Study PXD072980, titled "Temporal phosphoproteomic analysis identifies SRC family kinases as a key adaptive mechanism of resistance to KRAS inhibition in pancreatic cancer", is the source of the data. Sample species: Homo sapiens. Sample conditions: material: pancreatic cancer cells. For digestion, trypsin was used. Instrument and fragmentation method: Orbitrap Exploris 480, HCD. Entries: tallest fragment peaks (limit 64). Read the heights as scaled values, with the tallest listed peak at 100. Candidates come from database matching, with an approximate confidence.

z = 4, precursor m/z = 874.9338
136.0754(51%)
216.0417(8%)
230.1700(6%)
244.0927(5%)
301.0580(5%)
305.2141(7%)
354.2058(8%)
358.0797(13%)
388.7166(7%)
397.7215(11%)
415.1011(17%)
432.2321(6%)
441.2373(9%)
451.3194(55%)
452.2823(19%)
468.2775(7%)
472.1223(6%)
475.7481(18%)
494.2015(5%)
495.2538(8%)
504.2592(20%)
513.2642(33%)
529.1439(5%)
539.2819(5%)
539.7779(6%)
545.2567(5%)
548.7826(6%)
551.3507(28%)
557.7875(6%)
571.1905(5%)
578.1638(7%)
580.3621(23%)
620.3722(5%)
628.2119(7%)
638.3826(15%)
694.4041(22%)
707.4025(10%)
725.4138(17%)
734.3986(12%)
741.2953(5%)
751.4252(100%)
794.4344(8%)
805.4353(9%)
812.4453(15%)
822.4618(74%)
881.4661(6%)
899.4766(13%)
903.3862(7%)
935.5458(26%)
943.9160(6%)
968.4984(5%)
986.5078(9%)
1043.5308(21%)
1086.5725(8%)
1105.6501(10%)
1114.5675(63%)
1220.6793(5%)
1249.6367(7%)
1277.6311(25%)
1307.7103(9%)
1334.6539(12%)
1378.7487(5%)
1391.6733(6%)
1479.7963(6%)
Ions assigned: [(451.3194, "y1"), (580.3621, "y2"), (694.4041, "y3"), (751.4252, "y4"), (822.4618, "y5"), (935.5458, "y6"), (468.2775, "y6²⁺"), (1105.6501, "y8"), (1220.6793, "y9"), (1307.7103, "y10"), (1378.7487, "y11"), (1479.7963, "y12"), (452.2823, "b1"), (551.3507, "b2"), (638.3826, "b3"), (725.4138, "b4"), (812.4453, "b5"), (899.4766, "b6"), (986.5078, "b7"), (1043.5308, "b8"), (1114.5675, "b9"), (1277.6311, "b10"), (1334.6539, "b11"), (1391.6733, "b12"), (734.3986, "y4-NH3"), (805.4353, "y5-NH3"), (620.3722, "b3-H2O"), (707.4025, "b4-H2O"), (794.4344, "b5-H2O"), (881.4661, "b6-H2O"), (968.4984, "b7-H2O"), (1086.5725, "a9"), (1249.6367, "a10"), (244.0927, "internal NE"), (301.0580, "internal GY[Phospho]"), (358.0797, "internal GGY[Phospho]"), (415.1011, "internal GGGY[Phospho]"), (136.0754, "Imm-Y"), (216.0417, "Imm-Y(ph)"), (305.2141, "tag ion")]
Candidate peptides:
1) [TMTpro]-FVSSSSSGAYGGGY[Phospho]GGVLTASDGLLAGNEK[TMTpro] (98%)
Modifications: a TMTpro tag on the N-terminus, phosphorylation on Y14 and a TMTpro tag on K30
Monoisotopic mass: 3495.7056 Da
Share of listed intensity explained: 79%
Bond coverage: 23 of 29
Protein's organism: Homo sapiens
Residues the ladder does not order: G13-L18, G23-L24